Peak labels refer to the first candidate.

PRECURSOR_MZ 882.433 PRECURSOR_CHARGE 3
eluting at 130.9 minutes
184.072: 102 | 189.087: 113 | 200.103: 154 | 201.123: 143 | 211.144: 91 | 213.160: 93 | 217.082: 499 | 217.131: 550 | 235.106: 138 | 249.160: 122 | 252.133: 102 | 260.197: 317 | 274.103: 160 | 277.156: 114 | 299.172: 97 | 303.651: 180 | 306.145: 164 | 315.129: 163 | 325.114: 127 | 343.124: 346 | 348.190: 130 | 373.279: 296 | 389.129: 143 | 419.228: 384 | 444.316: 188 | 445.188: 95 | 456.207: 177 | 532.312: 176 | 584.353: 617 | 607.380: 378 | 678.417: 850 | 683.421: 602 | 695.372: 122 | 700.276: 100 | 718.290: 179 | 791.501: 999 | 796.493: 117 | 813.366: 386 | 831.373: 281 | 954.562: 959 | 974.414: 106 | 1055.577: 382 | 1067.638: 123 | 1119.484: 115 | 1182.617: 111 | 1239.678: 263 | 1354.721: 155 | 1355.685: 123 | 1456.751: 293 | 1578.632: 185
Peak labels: 260.197: y2, 373.279: y3, 444.316: y4, 607.380: y5, 678.417: y6, 791.501: y7, 954.562: y8, 1067.638: y9, 1354.721: y12, 217.082: b2, 274.103: b3, 718.290: b7, 831.373: b8, 1119.484: b11, 1578.632: b16, 343.124: b4-H2O, 456.207: b5-H2O, 700.276: b7-H2O, 813.366: b8-H2O, 189.087: a2, 201.123: int(SI), 235.106: int(AY), 249.160: int(LY-CO), 277.156: int(LY), 306.145: int(AYA), 348.190: int(YIA), 389.129: int(TDGD), 419.228: int(IAYA), 445.188: int(SIED)
Best candidate: TDGSIEDLSNSATDGDLYIAYALIK
Confidence in the match: very strong, 99%
Modifications: none | Monoisotopic mass: 2644.2756 Da | Explained intensity: 64% | Organism: Streptococcus mutans | Residues whose order the peaks leave open: T1-D2, S4-D7, S9-S11, A12-T13, D14-D16, I24-K25

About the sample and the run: Species sampled: Streptococcus mutans serotype C. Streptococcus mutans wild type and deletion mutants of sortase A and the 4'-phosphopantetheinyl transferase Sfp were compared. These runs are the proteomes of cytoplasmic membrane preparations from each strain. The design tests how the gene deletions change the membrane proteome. Sample details: material: cytoplasmic membrane; medium: Terleckyj defined medium; genotype: sfp deletion. The digestion used trypsin. Measured on Q Exactive HF.